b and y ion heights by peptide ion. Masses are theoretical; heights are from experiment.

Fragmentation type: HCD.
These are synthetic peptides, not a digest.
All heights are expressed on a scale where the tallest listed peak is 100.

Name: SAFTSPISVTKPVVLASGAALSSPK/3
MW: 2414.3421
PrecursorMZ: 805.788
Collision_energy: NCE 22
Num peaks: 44
147.113 3 y(1)
159.076 9 b(2)
244.166 8 y(2)
306.145 14 b(3)
331.198 28 y(3)
407.193 18 b(4)
418.230 7 y(4)
494.225 23 b(5)
501.285 4 y(11)++
531.314 7 y(5)
550.819 3 y(12)++
591.277 2 b(6)
602.351 12 y(6)
648.880 9 y(14)++
658.366 5 b(13)++
673.388 9 y(7)
704.361 7 b(7)
707.901 14 b(14)++
712.927 5 y(15)++
730.409 35 y(8)
763.451 9 y(16)++
764.443 19 b(15)++
799.961 6 b(16)++
812.985 7 y(17)++
817.441 55 y(9)
843.477 10 b(17)++
856.501 13 y(18)++
888.479 37 y(10)
907.507 5 b(19)++
913.043 3 y(19)++
943.025 4 b(20)++
961.570 100 y(20)++
991.509 5 b(10)
999.567 4 b(21)++
1001.563 14 y(11)
1005.086 29 y(21)++
1043.083 9 b(22)++
1055.609 33 y(22)++
1100.631 7 y(12)
1119.604 3 b(11)
1129.144 9 y(23)++
1296.752 5 y(14)
1315.726 3 b(13)
1414.794 3 b(14)

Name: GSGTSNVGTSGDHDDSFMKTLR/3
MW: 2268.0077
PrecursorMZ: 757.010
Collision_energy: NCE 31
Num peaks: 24
145.061 6 b(2)
175.119 10 y(1)
202.082 6 b(3)
288.203 2 y(2)
303.130 5 b(4)
389.251 4 y(3)
517.346 2 y(4)
603.273 5 b(7)
625.303 17 y(10)++
648.386 3 y(5)
711.328 10 y(12)++
754.844 16 y(13)++
795.455 3 y(6)
805.367 14 y(14)++
833.878 100 y(15)++
882.487 6 y(7)
883.412 26 y(16)++
940.434 16 y(17)++
983.950 25 y(18)++
997.514 7 y(8)
1034.474 5 y(19)++
1062.984 5 y(20)++
1112.541 6 y(9)
1249.599 6 y(10)

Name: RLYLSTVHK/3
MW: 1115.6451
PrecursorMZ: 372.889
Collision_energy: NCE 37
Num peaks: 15
142.589 1 y(2)++
147.113 12 y(1)
217.132 1 b(3)++
242.648 1 y(4)++
270.192 68 b(2)
284.172 49 y(2)
317.190 1 b(5)++
383.240 10 y(3)
433.256 100 b(3)
484.288 7 y(4)
546.340 12 b(4)
571.320 12 y(5)
633.372 1 b(5)
684.404 1 y(6)
734.420 1 b(6)

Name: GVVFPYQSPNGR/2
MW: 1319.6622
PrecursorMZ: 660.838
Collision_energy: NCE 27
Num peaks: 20
157.097 8 b(2)
175.119 1 y(1)
256.166 53 b(3)
403.234 6 b(4)
411.199 1 y(7)++
443.236 4 y(4)
459.725 48 y(8)++
500.287 1 b(5)
530.268 11 y(5)
533.259 44 y(9)++
582.793 1 y(10)++
632.328 1 y(11)++
658.327 7 y(6)
663.350 1 b(6)
791.409 1 b(7)
821.390 9 y(7)
878.441 1 b(8)
918.443 100 y(8)
1065.511 23 y(9)
1164.580 3 y(10)